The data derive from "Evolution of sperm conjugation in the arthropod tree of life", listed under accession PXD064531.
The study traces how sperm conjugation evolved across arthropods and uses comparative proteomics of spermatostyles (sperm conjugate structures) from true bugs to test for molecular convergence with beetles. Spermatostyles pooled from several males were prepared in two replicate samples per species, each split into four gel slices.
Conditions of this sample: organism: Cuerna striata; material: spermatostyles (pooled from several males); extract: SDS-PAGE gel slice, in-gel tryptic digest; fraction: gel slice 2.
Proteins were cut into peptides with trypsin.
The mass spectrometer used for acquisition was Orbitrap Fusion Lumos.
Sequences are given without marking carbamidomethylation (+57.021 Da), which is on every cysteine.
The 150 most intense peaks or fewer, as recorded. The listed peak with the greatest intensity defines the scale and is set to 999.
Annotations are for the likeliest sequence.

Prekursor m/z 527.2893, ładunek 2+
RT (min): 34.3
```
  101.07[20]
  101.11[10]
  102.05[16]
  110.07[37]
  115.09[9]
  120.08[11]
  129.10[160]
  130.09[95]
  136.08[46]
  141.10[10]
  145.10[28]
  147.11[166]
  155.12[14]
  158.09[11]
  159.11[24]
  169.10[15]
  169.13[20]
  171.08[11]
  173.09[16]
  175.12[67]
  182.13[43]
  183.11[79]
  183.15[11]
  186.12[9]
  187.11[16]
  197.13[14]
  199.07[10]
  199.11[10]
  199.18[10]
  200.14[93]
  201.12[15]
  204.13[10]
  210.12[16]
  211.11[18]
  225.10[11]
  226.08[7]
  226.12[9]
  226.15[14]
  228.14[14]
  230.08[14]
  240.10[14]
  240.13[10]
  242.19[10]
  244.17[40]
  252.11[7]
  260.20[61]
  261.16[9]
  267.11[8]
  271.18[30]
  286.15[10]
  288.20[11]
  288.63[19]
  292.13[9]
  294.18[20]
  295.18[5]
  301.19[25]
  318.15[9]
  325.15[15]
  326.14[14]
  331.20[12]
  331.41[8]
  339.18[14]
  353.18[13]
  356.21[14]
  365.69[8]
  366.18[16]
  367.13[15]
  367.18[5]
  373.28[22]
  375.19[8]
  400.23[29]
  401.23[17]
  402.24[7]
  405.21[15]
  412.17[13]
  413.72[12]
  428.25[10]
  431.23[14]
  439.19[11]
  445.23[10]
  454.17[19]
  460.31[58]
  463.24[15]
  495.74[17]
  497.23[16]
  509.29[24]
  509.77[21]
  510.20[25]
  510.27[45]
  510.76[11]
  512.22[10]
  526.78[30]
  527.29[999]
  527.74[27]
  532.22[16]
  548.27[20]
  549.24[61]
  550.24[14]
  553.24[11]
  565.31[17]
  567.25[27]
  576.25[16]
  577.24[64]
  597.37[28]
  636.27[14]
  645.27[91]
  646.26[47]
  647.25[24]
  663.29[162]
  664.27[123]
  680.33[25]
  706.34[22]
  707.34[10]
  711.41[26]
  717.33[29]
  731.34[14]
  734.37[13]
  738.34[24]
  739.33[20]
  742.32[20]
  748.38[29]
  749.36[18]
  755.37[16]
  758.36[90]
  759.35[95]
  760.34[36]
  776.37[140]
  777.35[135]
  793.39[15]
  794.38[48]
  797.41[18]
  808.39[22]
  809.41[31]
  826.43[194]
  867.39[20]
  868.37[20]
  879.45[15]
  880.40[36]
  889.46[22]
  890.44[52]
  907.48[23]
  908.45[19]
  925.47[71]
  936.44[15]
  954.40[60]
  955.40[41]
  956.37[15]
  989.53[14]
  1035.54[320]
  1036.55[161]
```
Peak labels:
y1 +K	147.11
y2 +I	260.20
y3 +L	373.28
y4 +S	460.31
y5 +H	597.37
y6 +N	711.41
y6²⁺	356.21
y7 +D	826.43
y7²⁺	413.72
b2 +QV	228.14
b7	794.38
y1-H2O	129.10
y1-NH3	130.09
y2-H2O	242.19
y7-NH3	809.41
y7-NH3²⁺	405.21
b2-H2O	210.12
b2-NH3	211.11
b3-H2O	325.15
b4-H2O	439.19
b5-H2O	576.25
b5-NH3	577.24
b5-H2O²⁺	288.63
b6-NH3	664.27
b7-H2O	776.37
b7-NH3	777.35
b8-H2O	889.46
b8-NH3	890.44
b8-H2O²⁺	445.23
a1	101.07
a2	200.14
internal SL-H2O	183.11
internal SL	201.12
internal HS	225.10
internal DN	230.08
internal NH	252.11
internal DNHS	454.17
K immonium	101.11
H immonium	110.07
Sequences that fit:
  QVDNHSLIK - 0.99
Modifications: none
Molecular formula: C45H76N14O15
Calculated mass: 1052.5615 Da
Precursor error: +2.5 ppm
Intensity explained: 32%
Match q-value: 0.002
Protein: Phosphotransferase (g.34410, A0A1B6GD76)
Observed mass: 1052.564 Da
Order not shown by the fragments: Q1-V2